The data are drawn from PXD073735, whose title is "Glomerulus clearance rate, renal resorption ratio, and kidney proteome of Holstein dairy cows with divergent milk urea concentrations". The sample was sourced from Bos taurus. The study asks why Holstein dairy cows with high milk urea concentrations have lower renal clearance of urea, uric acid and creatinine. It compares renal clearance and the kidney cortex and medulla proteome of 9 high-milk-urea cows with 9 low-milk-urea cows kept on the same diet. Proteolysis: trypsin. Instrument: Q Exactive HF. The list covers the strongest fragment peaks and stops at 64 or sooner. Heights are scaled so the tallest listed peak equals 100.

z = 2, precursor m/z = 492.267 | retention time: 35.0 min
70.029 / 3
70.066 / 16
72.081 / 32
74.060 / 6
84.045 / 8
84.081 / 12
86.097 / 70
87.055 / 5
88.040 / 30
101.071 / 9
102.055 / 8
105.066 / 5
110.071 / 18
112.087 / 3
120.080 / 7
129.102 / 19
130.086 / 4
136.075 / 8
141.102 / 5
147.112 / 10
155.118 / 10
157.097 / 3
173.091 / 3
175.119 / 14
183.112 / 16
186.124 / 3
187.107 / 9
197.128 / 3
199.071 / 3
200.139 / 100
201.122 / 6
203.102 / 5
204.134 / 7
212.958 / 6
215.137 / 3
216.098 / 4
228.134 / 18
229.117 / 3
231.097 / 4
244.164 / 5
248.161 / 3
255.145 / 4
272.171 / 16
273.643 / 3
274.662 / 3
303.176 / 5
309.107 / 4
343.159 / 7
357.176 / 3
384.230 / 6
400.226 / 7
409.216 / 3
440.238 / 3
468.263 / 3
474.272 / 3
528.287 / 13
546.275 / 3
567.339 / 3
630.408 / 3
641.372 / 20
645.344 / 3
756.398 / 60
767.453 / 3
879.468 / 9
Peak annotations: 175.119 [y1]; 272.171 [y2]; 400.226 [y3]; 528.287 [y4]; 641.372 [y5]; 756.398 [y6]; 228.134 [b2]; 343.159 [b3]; 255.145 [y2-NH3]; 87.055 [a1]; 200.139 [a2]; 201.122 [internal-ID-CO]; 229.117 [internal-ID]; 357.176 [internal-DLQ]; 70.066 [imm(P)]; 84.045 [imm(Q-NH3)]; 86.097 [imm(L/I)]; 88.040 [imm(D)]; 101.071 [imm(Q)]; 112.087 [imm(R-NH3)]
Suggested sequence: NIDLQQPR (99%)
Elemental formula: C41H70N14O14
Calculated mass: 982.5196 Da
Explained intensity: 60%
Cleavages seen: 6 of 7
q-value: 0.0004
Taxon: Bos taurus
Measured neutral mass: 982.519 Da
Order taken from the database: N1-I2